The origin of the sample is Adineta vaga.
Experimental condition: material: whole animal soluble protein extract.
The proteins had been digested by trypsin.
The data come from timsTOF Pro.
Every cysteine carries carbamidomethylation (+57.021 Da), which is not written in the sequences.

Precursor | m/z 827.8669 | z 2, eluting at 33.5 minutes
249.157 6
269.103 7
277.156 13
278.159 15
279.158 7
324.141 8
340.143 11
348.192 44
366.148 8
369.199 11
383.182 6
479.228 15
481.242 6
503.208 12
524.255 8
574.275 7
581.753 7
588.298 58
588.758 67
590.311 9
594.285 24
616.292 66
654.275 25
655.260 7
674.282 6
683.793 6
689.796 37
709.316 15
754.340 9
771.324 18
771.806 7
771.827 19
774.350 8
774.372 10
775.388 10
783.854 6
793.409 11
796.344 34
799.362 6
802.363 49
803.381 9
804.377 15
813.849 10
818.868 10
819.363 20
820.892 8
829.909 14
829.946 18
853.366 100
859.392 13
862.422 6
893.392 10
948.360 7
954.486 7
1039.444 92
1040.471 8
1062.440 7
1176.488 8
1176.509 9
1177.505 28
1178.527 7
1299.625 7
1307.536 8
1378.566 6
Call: IYAMHWGSDASSSSR
Est. probability: 99%
Runners-up: none
Modified residues: none; Chemical formula: C70H103N21O24S; Monoisotopic mass: 1653.7206 Da; Precursor mass error: -0.8 ppm; Bond coverage: 9 of 14; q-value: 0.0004; Neutral mass: 1653.719 Da
Fragment matches: y6+ (594.285) | y7+ (709.316) | y8+ (796.344) | y9+ (853.366) | y10+ (1039.444) | y11+ (1176.509) | y11++ (588.758) | y12+ (1307.536) | y12++ (654.275) | y13+ (1378.566) | y13++ (689.796) | y14++ (771.324) | b2+ (277.156) | b3+ (348.192) | b4+ (479.228) | b5+ (616.292) | b6+ (802.363) | b7+ (859.392) | a2+ (249.157) | a5+ (588.298) | a6+ (774.372) | p-H2O++ (818.868) | p-NH3++ (819.363) | int(AMH) (340.143) | int(YAM) (366.148) | int(YAMH) (503.208) | y14++ M+1 (771.827)